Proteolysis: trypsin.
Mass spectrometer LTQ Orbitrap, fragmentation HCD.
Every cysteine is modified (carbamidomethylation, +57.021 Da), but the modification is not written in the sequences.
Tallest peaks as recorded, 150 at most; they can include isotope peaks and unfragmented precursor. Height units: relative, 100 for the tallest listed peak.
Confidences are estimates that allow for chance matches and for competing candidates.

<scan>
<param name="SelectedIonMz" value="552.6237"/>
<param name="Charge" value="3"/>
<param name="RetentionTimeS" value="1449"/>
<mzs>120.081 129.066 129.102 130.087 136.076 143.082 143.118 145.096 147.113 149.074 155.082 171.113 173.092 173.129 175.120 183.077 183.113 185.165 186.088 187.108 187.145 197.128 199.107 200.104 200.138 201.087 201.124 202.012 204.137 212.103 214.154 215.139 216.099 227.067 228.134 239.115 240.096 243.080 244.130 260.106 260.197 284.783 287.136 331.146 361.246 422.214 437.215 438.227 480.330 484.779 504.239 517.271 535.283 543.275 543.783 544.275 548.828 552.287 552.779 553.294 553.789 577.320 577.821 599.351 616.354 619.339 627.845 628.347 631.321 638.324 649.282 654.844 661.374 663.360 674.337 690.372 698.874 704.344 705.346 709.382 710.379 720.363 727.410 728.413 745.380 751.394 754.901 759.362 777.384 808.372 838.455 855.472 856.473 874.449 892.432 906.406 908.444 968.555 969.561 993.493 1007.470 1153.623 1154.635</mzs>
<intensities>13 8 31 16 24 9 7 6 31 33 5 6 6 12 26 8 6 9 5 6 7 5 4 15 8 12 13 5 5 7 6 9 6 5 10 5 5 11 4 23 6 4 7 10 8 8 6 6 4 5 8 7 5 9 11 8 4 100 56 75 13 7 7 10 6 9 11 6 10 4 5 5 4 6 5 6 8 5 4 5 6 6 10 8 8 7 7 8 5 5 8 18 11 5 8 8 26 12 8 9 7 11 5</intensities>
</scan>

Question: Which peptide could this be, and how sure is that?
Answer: MQAATGQLQQTHTLK, 0.99

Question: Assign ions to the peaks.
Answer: 147.113 y1 | 260.197 y2 | 361.246 y3 | 599.351 y5 | 727.410 y6 | 855.472 y7 | 968.555 y8 | 484.779 y8(2+) | 1153.623 y10 | 577.320 y10(2+) | 627.845 y11(2+) | 663.360 y12(2+) | 698.874 y13(2+) | 260.106 b2 | 331.146 b3 | 129.102 y1-H2O | 130.087 y1-NH3 | 710.379 y6-NH3 | 619.339 y11-NH3(2+) | 654.844 y12-NH3(2+) | 690.372 y13-NH3(2+) | 243.080 b2-NH3 | 244.130 internal AAT | 287.136 internal TGQ | 577.821 y10(2+) 13C | 628.347 y11(2+) 13C | 728.413 y6 13C | 856.473 y7 13C | 969.561 y8 13C | 1154.635 y10 13C

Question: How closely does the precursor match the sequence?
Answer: A theoretical m/z of 552.6226 puts the error at +1.9 ppm.

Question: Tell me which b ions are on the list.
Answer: b2 and b3.

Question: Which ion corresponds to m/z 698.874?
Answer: The annotation at m/z 698.874 is y13(2+), which stands for the last 13 residues (AATGQLQQTHTLK), charge 2+.